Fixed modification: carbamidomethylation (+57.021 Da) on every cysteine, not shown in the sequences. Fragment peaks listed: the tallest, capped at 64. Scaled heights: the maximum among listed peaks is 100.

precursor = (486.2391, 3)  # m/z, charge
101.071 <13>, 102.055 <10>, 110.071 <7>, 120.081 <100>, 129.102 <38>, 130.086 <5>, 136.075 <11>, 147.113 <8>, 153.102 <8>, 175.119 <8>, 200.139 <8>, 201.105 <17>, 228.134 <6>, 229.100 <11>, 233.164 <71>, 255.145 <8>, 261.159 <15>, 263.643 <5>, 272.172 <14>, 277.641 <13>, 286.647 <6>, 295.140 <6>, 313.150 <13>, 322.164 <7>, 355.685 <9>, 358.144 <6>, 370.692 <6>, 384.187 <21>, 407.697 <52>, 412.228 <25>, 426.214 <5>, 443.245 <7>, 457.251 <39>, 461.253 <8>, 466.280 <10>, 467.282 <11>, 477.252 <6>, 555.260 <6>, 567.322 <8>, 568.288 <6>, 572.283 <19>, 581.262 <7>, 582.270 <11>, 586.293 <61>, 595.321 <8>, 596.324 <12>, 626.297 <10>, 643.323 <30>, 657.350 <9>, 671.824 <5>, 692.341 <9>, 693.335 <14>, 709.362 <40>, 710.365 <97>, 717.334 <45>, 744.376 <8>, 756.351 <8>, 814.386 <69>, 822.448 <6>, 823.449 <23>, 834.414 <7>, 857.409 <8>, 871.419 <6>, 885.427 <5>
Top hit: KMPSQAPMEGQPR (near certain, 99%)
Modified residues: none; Elemental formula: C60H101N19O19S2; Calculated mass: 1455.6963 Da; Matched intensity: 42%; Precursor neutral mass: 1455.695 Da; Order not fixed by the main ion series: K1-Q5, G10-Q11
Peak assignments:
  175.119 y1+
  272.172 y2+
  457.251 y4+
  586.293 y5+
  717.334 y6+
  814.386 y7+
  407.697 y7++
  885.427 y8+
  572.283 b5+
  286.647 b5++
  643.323 b6+
  322.164 b6++
  370.692 b7++
  871.419 b8+
  255.145 y2-NH3+
  568.288 y5-H2O+
  426.214 b4-H2O+
  555.260 b5-NH3+
  277.641 b5-H2O++
  626.297 b6-NH3+
  295.140 int PSQ-H2O
  313.150 int PSQ
  358.144 int PME
  384.187 int PSQA
  101.071 Q immonium
  102.055 E immonium

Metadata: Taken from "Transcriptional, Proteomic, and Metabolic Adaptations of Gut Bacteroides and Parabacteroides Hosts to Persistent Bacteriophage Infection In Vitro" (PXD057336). Enzymatic digestion was performed using trypsin. MS instrument: Orbitrap Exploris 480 | fragmentation: HCD.